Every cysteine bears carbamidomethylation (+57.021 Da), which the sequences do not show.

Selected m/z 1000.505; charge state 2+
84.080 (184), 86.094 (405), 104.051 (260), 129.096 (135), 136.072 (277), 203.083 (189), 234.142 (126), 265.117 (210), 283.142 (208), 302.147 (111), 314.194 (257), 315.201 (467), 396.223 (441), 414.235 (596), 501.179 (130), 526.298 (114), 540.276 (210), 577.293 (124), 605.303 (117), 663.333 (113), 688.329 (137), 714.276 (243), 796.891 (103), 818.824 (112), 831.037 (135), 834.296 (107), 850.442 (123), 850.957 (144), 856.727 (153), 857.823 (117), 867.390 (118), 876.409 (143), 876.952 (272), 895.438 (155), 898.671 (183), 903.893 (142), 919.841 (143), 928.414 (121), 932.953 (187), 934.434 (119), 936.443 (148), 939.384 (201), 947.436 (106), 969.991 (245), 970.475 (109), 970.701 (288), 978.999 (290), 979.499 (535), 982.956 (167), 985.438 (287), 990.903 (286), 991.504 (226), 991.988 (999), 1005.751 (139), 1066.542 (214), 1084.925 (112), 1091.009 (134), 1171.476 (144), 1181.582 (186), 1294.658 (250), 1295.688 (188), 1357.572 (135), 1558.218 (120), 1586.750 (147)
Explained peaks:
315.201 y3
1066.542 y10
1181.582 y11
1294.658 y12
1586.750 y14
850.442 y15(2+)
414.235 b3
577.293 b4
934.434 b7
283.142 b2-18
396.223 b3-18
688.329 b5-18
991.504 precursor-18(2+)
991.988 precursor-17(2+)
84.080 imm(K-17)
86.094 imm(L/I)
Best hit: EK[+43.0058]LYELDSDIHLADPAK, doubtful, 35%
Measured neutral mass: 1998.995 Da

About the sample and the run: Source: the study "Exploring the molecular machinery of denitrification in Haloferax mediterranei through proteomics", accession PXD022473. Sample source (organism): Haloferax mediterranei ATCC 33500. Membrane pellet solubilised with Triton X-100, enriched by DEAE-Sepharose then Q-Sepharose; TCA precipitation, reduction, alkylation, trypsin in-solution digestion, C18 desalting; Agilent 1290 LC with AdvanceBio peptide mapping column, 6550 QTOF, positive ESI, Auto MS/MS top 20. Experimental condition: strain: R-4 (ATCC 33500); material: membrane fraction (detergent micelles); genotype: wild type; treatment: anaerobic with 50 mM nitrate (denitrifying); time: 6 days anaerobic incubation; medium: 20% salt water with 0.5% yeast extract; extract: Triton X-100 solubilised membrane proteins; method: reversed-phase peptide LC, positive ESI QTOF, Auto MS/MS. Protein digestion was performed with trypsin. The method of fragmentation was CID.